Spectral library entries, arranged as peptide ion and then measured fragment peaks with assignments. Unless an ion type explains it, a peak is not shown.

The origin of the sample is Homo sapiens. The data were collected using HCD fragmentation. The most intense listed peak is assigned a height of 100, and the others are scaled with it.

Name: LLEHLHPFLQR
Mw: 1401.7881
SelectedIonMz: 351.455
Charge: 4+
ms2:
  - {MZ: 110.071, intensity: 56, ann: "imm H"}
  - {MZ: 120.081, intensity: 18, ann: "imm F"}
  - {MZ: 158.092, intensity: 2, ann: "y1-NH3"}
  - {MZ: 175.119, intensity: 32, ann: "y1"}
  - {MZ: 199.180, intensity: 17, ann: "a2"}
  - {MZ: 215.139, intensity: 24, ann: "LE-CO internal"}
  - {MZ: 217.133, intensity: 40, ann: "PF-CO internal"}
  - {MZ: 223.155, intensity: 27, ann: "HL-CO internal"}
  - {MZ: 227.177, intensity: 2, ann: "b2"}
  - {MZ: 233.165, intensity: 4, ann: "FL-CO internal"}
  - {MZ: 235.118, intensity: 3, ann: "HP internal"}
  - {MZ: 243.132, intensity: 2, ann: "LE internal"}
  - {MZ: 245.128, intensity: 15, ann: "PF internal"}
  - {MZ: 249.098, intensity: 21, ann: "EH-H2O internal"}
  - {MZ: 251.150, intensity: 46, ann: "HL internal"}
  - {MZ: 261.161, intensity: 2, ann: "FL internal"}
  - {MZ: 267.109, intensity: 25, ann: "EH internal"}
  - {MZ: 286.150, intensity: 17, ann: "y2-NH3"}
  - {MZ: 303.177, intensity: 30, ann: "y2"}
  - {MZ: 330.695, intensity: 54, ann: "y5++"}
  - {MZ: 358.215, intensity: 10, ann: "PFL internal"}
  - {MZ: 362.183, intensity: 13, ann: "LEH-H2O internal"}
  - {MZ: 380.192, intensity: 48, ann: "LEH internal"}
  - {MZ: 388.210, intensity: 4, ann: "HLH internal"}
  - {MZ: 399.227, intensity: 15, ann: "y6++"}
  - {MZ: 416.261, intensity: 87, ann: "y3"}
  - {MZ: 430.572, intensity: 9, ann: "y10+++"}
  - {MZ: 455.770, intensity: 3, ann: "y7++"}
  - {MZ: 465.279, intensity: 4, ann: "a4"}
  - {MZ: 493.276, intensity: 17, ann: "b4"}
  - {MZ: 546.307, intensity: 4, ann: "y4-NH3"}
  - {MZ: 563.330, intensity: 84, ann: "y4"}
  - {MZ: 579.813, intensity: 4, ann: "y9-H2O++"}
  - {MZ: 588.817, intensity: 16, ann: "y9++"}
  - {MZ: 643.357, intensity: 4, ann: "y5-NH3"}
  - {MZ: 660.383, intensity: 100, ann: "y5"}
  - {MZ: 743.414, intensity: 4, ann: "b6"}
  - {MZ: 797.444, intensity: 38, ann: "y6"}
  - {MZ: 910.524, intensity: 12, ann: "y7"}
Confidence: 99%